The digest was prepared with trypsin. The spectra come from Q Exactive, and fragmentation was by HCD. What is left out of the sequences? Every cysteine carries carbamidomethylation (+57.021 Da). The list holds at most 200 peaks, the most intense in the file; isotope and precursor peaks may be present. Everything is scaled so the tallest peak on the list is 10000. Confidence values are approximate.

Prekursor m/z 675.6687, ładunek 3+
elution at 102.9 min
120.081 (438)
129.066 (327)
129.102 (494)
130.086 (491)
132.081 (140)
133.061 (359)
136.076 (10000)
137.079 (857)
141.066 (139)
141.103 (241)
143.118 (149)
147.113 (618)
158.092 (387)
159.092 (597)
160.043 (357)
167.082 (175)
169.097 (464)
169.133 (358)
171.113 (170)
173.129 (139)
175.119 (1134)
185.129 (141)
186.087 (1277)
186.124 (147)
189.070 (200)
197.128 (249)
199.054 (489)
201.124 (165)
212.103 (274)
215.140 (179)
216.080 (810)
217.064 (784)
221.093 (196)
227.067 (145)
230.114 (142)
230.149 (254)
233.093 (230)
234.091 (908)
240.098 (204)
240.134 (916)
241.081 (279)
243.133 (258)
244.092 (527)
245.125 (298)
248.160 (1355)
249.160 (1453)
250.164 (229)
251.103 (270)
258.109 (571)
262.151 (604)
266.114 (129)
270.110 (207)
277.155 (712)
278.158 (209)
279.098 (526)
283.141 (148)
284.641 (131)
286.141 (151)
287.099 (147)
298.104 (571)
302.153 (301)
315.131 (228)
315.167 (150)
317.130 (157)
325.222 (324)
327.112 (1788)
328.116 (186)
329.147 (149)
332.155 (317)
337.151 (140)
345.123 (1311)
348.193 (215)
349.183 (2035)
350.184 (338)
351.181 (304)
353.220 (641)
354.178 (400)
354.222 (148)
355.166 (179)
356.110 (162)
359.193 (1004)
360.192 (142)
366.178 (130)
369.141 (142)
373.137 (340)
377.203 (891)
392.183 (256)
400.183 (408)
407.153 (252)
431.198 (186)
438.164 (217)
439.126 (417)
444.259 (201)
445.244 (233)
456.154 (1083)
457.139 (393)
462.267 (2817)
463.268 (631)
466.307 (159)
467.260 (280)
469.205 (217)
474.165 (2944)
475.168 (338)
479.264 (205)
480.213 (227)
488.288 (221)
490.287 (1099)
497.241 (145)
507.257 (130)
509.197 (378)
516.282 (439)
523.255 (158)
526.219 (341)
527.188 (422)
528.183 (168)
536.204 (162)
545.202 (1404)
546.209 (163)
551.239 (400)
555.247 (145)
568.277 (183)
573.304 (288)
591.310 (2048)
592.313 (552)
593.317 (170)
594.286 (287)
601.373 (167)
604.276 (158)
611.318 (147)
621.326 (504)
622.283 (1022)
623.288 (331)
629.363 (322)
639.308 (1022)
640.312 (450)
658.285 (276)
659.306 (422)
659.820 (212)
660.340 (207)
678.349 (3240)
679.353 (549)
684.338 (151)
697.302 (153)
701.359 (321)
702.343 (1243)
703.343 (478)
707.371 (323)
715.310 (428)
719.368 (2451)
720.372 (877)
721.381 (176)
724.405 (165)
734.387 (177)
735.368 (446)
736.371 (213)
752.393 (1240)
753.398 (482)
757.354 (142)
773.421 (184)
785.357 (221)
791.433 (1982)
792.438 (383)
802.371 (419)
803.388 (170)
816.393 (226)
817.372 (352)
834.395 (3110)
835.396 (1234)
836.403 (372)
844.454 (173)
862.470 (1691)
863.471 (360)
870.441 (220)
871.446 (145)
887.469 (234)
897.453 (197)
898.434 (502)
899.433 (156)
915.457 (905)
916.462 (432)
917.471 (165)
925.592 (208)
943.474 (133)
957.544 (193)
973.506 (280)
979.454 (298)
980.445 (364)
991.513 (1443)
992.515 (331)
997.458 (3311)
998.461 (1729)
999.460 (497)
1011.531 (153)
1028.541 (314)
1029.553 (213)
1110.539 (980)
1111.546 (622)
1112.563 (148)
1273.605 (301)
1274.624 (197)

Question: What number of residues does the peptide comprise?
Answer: Residue count: 18.

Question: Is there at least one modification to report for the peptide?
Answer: No modification to report.

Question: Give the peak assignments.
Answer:
ion	m/z
y1 +R	175.119
y2 +S	262.151
y3 +S	349.183
y4 +L	462.267
y5 +E	591.310
y6 +Q	719.368
y7 +D	834.395
y8 +Y	997.458
y9 +L	1110.539
y10 +Y	1273.605
y15++	870.441
b2 +IG	171.113
b3 +D	286.141
b4 +N	400.183
b6 +PA	568.277
b7 +A	639.308
b8 +L	752.393
b9 +Y	915.457
b10 +L	1028.541
y1-NH3	158.092
y2-NH3	245.125
y3-NH3	332.155
y4-H2O	444.259
y4-NH3	445.244
y5-H2O	573.304
y6-H2O	701.359
y6-NH3	702.343
y6-H2O++	351.181
y7-NH3	817.372
y8-H2O	979.454
b5-NH3	480.213
b7-NH3	622.283
b8-H2O	734.387
b8-NH3	735.368
b9-H2O	897.453
b9-NH3	898.434
a2	143.118
a7	611.318
PA-CO internal	141.103
PA internal	169.097
LS-CO internal	173.129
AL internal	185.129
LS internal	201.124
NP internal	212.103
EL-CO internal	215.140
QE-CO internal	230.114
QE-H2O internal	240.098
PAA internal	240.134
EL internal	243.133
DQ internal	244.092
LY-CO internal	249.160
YD-CO internal	251.103
QE internal	258.109
LY internal	277.155
YD internal	279.098
NPA internal	283.141
GDN internal	287.099
ALY internal	348.193
PAAL internal	353.220
NPAA internal	354.178
DQE internal	373.137
LYD internal	392.183
YDQ internal	407.153
PAALY internal	516.282
YLYD internal	555.247
PAALYL internal	629.363
immonium Y	136.076
immonium Y isotope	137.079
LY-CO internal isotope	250.164
LY internal isotope	278.158
y3 isotope	350.184
PAAL internal isotope	354.222
y4 isotope	463.268
y5 isotope	592.313
y5 2nd isotope	593.317
b7-NH3 isotope	623.288
b7 isotope	640.312
y6-NH3 isotope	703.343
y6 isotope	720.372
y6 2nd isotope	721.381
b8-NH3 isotope	736.371
b8 isotope	753.398
y7 isotope	835.396
y7 2nd isotope	836.403
b9-NH3 isotope	899.433
b9 isotope	916.462
b9 2nd isotope	917.471
y8 isotope	998.461
y8 2nd isotope	999.460
b10 isotope	1029.553
y9 isotope	1111.546

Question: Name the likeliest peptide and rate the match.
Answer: IGDNPAALYLYDQELSSR
Estimated confidence: high

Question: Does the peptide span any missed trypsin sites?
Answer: None.

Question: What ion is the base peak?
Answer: m/z 136.076 is labelled immonium Y, which refers to the immonium ion of tyrosine.

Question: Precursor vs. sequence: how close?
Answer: Since the calculated m/z is 675.6690, the error works out to -0.4 ppm.